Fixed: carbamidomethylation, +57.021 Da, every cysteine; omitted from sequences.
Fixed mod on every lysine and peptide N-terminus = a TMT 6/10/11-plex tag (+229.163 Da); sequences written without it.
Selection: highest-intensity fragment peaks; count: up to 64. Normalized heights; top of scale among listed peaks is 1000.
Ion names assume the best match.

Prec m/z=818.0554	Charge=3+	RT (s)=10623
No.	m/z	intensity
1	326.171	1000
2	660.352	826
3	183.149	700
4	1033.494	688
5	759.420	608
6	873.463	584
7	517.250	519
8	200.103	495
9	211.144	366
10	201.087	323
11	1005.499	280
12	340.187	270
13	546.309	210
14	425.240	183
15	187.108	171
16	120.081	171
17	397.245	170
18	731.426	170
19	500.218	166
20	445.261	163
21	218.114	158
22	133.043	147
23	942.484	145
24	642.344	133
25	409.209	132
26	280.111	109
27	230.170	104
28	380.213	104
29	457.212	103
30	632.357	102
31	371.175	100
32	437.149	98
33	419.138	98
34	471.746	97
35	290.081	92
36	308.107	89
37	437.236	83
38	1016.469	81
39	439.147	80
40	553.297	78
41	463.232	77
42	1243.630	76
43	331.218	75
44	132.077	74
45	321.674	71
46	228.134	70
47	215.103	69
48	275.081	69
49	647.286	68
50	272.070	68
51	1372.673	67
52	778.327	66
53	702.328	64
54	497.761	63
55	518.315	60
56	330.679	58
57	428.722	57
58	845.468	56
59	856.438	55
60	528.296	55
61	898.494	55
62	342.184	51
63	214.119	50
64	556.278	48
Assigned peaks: 218.114 = y2+, 642.344 = y6+, 331.218 = b1+, 445.261 = b2+, 546.309 = b3+, 660.352 = b4+, 759.420 = b5+, 873.463 = b6+, 1033.494 = b7+, 1243.630 = b9+, 1372.673 = b10+, 200.103 = y2-H2O+, 201.087 = y2-NH3+, 528.296 = b3-H2O+, 856.438 = b6-NH3+, 1016.469 = b7-NH3+, 518.315 = a3+, 632.357 = a4+, 731.426 = a5+, 845.468 = a6+, 1005.499 = a7+, 326.171 = internal PLD, 340.187 = internal PIE, 342.184 = internal MPL, 371.175 = internal CPI, 419.138 = internal ECF-H2O, 425.240 = internal PLDV, 437.149 = internal ECF, 439.147 = internal CFM, 457.212 = internal MPLD, 500.218 = internal CPIE, 553.297 = internal PLDVQ, 647.286 = internal PIECF, 778.327 = internal PIECFM, 120.081 = imm(F), 133.043 = imm(C(cam)), 230.170 = cleaved tag
First choice: TNTNVNCPIECFMPLDVQA
Match probability: 99%
Modified residues: only the fixed ones
Monoisotopic mass: 2451.1435 Da
Precursor mass error: +0.3 ppm
Cleavages seen: 11 of 18
Protein: Fibronectin (FN1, P02751)
Residues: 2452-2470
Observed mass: 2451.144 Da
Peptide ends: one end was not made by the enzyme

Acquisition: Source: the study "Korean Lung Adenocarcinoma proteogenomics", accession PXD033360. organism=Homo sapiens. Sample details: material: lung tissue; clinical group: never-smoker lung adenocarcinoma without EGFR or ALK alteration; extract: tryptic peptides, high-pH reversed-phase fraction, global proteome; fraction: 9. Proteolytic enzyme: trypsin. These are HCD spectra acquired on Q Exactive.